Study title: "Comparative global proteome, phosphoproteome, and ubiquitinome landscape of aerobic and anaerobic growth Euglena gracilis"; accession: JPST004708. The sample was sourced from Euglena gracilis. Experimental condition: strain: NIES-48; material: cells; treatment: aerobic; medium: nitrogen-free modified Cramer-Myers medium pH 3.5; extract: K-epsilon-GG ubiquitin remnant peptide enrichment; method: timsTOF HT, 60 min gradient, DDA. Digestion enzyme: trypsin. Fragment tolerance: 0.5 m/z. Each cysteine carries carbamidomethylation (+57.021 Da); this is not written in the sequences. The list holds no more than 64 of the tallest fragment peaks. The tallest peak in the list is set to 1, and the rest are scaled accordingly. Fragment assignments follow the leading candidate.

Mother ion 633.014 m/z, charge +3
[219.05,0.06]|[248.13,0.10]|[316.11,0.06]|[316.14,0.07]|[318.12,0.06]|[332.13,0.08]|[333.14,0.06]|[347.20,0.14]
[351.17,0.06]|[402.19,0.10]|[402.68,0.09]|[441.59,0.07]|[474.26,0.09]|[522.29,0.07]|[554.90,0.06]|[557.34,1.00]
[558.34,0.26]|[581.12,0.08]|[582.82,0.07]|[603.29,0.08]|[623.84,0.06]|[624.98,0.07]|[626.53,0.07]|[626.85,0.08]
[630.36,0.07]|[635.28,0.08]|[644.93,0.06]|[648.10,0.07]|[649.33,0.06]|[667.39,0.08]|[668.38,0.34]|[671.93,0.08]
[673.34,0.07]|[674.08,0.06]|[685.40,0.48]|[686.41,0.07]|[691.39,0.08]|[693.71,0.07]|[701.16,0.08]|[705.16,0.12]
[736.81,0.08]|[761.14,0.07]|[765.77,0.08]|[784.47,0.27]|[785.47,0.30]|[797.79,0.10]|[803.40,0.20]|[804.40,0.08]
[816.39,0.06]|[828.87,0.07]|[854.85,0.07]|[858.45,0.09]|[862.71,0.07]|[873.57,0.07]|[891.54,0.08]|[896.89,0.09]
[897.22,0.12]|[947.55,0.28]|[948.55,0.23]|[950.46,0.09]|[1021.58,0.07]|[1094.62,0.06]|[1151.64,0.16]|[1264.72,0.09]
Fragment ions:
m/z 248.13: y2
m/z 347.20: y3
m/z 557.34: y5
m/z 685.40: y6
m/z 784.47: y7
m/z 947.55: y8
m/z 474.26: y8++
m/z 1094.62: y9
m/z 1151.64: y10
m/z 1264.72: y11
m/z 316.14: b3
m/z 803.40: b8
m/z 402.19: b8++
m/z 950.46: b9
m/z 667.39: y6-H2O
m/z 668.38: y6-NH3
m/z 623.84: y11-H2O++
m/z 785.47: b8-H2O
m/z 816.39: b15-H2O++
m/z 558.34: y5 M+1
m/z 686.41: y6 M+1
m/z 804.40: b8 M+1
Best candidate: LAMVAM[+15.9949]LGFYVQPLVTK (prob. 60%); or LAM[+15.9949]VAMLGFYVQPLVTK (prob. 40%)